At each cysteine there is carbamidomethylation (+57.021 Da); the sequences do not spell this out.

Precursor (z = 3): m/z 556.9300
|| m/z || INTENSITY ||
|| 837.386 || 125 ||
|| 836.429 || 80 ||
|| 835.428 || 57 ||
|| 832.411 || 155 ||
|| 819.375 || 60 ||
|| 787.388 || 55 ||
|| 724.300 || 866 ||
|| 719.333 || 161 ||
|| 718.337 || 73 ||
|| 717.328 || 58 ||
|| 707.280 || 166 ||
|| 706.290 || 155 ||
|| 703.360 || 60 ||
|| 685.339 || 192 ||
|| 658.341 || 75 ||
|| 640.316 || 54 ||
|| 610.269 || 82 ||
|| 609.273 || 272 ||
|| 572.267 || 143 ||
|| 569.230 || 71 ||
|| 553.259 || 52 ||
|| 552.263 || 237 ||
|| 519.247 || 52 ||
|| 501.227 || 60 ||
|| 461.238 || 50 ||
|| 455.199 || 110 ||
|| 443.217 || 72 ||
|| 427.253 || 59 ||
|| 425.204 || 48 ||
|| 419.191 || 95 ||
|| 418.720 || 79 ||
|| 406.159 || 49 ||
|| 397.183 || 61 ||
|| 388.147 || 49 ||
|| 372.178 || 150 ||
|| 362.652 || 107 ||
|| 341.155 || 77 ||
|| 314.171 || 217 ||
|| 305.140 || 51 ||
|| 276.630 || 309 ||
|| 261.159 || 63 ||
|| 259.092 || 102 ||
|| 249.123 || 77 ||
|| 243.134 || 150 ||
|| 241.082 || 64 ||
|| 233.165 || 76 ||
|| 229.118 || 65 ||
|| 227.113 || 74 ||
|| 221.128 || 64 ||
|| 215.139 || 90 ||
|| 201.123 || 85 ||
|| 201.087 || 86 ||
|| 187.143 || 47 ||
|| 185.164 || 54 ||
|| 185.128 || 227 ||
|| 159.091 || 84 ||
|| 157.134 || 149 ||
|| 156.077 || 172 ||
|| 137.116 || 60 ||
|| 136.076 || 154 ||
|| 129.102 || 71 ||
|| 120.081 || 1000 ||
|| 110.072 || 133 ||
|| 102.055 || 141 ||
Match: LAELEEFIN[+0.9840]GPNNAH
Confidence: very likely, 90%
Elemental formula: C73H109N19O26; Theoretical neutral mass: 1667.7791 Da; Error: -6.6 ppm; Intensity explained: 71%; Backbone bonds with an ion: 12 of 14; From protein: Clathrin heavy chain 1 (CLTC, Q00610); Precursor neutral mass: 1667.768 Da
Fragment matches:
102.055: Imm-E
110.072: Imm-H
120.081: Imm-F
156.077: y1
157.134: a2
185.128: b2
201.087: AE internal
201.123: IN[+0.9840]-CO internal
215.139: EL-CO internal
227.113: y2
229.118: IN[+0.9840] internal
233.165: FI-CO internal
241.082: EE-H2O internal
243.134: EL internal
259.092: EE internal
261.159: FI internal
276.630: y5 2+
305.140: y6 2+
314.171: b3
341.155: y3
362.652: y7 2+
372.178: ELE internal
388.147: EEF-H2O internal
397.183: PNNA internal
406.159: EEF internal
419.191: y8 2+
427.253: b4
455.199: y4
519.247: LEEF internal
609.273: y6
685.339: b6
707.280: y7-NH3
724.300: y7
832.411: b7
837.386: y8

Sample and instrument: The sample was sourced from Homo sapiens. The method of fragmentation was HCD.